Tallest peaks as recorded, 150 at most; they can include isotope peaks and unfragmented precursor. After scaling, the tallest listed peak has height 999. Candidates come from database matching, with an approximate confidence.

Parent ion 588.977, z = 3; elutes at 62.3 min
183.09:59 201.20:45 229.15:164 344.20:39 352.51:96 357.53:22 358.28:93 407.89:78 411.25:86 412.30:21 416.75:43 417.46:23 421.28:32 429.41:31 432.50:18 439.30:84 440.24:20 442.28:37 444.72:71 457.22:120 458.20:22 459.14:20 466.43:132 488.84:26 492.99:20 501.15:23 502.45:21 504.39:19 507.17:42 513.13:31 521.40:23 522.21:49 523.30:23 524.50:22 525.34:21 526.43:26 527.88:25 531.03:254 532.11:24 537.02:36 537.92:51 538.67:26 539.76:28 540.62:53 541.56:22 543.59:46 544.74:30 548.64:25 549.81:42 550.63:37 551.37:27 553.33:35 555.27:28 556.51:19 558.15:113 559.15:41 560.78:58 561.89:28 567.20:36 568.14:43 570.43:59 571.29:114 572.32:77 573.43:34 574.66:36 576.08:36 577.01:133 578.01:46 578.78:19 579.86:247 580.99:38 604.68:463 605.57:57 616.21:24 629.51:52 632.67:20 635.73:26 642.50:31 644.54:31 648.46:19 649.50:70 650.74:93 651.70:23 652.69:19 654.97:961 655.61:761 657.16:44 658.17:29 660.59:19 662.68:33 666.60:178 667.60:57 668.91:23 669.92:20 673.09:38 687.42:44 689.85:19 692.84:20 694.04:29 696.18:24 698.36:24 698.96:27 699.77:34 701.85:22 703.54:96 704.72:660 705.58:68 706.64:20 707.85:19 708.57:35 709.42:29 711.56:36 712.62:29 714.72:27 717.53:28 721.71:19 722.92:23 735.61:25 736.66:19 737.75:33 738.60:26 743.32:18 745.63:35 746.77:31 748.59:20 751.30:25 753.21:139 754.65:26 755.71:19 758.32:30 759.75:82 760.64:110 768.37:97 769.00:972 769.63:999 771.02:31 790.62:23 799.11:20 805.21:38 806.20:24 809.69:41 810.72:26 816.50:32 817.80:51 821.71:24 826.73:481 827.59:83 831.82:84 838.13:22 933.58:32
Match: LDEVTFEVEPGKVFR
Estimated confidence: 0.99
Chemical formula: C81H125N19O25 | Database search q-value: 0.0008 | Observed mass: 1763.909 Da | Order not fixed by the main ion series: P10-K12, V13-R15
Peak annotations: 421.28 [y3 +VFR], 703.54 [y6 +PGK], 352.51 [y6++], 466.43 [y8++ +VE], 531.03 [y9++ +E], 604.68 [y10++ +F], 654.97 [y11++ +T], 704.72 [y12++ +V], 769.00 [y13++ +E], 826.73 [y14++ +D], 229.15 [b2 +LD], 358.28 [b3 +E], 457.22 [b4 +V], 558.15 [b5 +T], 933.58 [b8 +FEV], 439.30 [b4-H2O], 571.29 [b10-H2O++], 440.24 [b4-H2O isotope], 458.20 [b4 isotope], 559.15 [b5 isotope]

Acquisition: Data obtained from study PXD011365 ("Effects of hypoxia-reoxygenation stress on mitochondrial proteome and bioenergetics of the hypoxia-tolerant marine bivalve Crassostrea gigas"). The sample under study is from Magallana gigas. The sample: material: gill mitochondria. Digestion was done with trypsin. Fragmentation mode: CID. Expect fragment mass errors of up to 0.5 m/z.